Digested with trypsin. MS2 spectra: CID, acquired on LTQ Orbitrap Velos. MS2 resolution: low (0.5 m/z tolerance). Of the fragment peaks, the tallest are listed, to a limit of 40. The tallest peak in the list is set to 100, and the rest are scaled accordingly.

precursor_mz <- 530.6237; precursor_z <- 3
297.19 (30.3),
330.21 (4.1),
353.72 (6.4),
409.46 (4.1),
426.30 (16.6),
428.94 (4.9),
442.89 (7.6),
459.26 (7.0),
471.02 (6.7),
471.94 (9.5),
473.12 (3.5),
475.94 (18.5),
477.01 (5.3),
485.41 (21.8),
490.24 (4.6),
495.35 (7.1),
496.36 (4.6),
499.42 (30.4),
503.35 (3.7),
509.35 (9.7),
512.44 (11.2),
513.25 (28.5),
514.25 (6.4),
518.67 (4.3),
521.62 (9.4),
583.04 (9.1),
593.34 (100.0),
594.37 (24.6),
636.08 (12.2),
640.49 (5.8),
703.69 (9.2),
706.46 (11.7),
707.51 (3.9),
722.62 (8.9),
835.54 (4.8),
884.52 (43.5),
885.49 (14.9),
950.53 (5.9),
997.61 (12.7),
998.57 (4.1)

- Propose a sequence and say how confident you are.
  LAAGLTLDEIPYWK
Probability correct: 99%

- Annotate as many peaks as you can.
  593.34 (y_4), 884.52 (b_9), 499.42 (b_10^2), 297.19 (y_4^2), 594.37 (y_4+i), 475.94 (y_7^2), 426.30 (b_5), 885.49 (b_9+i), 997.61 (b_10), 706.46 (y_5), 509.35 (b_6-H2O), 703.69 (y_12^2), 583.04 (y_9^2), 722.62 (b_13^2), 442.89 (b_9^2), 353.72 (y_5^2), 950.53 (y_7), 640.49 (b_7), 835.54 (y_6), 998.57 (b_10+i), 707.51 (y_5+i)

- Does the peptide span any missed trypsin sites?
  The peptide contains none.

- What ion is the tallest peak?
  m/z 593.34: y_4, the last 4 residues (PYWK), charge 1+.